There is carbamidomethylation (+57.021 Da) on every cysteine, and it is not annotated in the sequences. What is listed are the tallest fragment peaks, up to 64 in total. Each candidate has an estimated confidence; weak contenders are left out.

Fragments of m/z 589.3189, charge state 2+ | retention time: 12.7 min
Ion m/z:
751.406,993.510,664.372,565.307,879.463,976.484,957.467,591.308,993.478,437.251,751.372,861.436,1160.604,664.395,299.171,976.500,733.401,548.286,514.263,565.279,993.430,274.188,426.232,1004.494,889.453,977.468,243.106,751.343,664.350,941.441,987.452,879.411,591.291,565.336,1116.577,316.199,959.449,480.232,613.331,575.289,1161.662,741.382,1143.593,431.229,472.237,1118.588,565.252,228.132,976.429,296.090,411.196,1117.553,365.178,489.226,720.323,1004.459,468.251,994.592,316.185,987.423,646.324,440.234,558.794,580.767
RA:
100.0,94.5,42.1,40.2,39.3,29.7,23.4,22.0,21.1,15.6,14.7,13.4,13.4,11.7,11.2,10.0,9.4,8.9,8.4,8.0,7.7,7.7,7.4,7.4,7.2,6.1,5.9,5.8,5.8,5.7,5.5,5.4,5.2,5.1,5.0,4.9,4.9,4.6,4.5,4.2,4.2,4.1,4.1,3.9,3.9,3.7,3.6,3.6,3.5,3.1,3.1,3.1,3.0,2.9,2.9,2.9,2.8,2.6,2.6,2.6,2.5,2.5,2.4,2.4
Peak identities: 274.188 -> y2 +VR, 437.251 -> y3 +Y, 565.307 -> y4 +Q, 664.372 -> y5 +V, 751.406 -> y6 +S, 879.463 -> y7 +Q, 440.234 -> y7++, 993.510 -> y8 +N, 299.171 -> b3 +AIN, 514.263 -> b5 +QS, 613.331 -> b6 +V, 741.382 -> b7 +Q, 548.286 -> y4-NH3, 733.401 -> y6-H2O, 431.229 -> y7-H2O++, 976.484 -> y8-NH3, 228.132 -> internal-IN, 243.106 -> internal-NQ
Best candidate: AINQSVQYVR
Estimated confidence: 99%
Modifications: none
Elemental formula: C51H84N16O16
Calculated monoisotopic mass: 1176.6251 Da
Precursor mass error: -1.6 ppm
Bonds covered: 7 of 9
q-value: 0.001
Observed mass: 1176.623 Da

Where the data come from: Peptides were produced with trypsin as the protease. Instrument: autoflex; fragmentation: CID.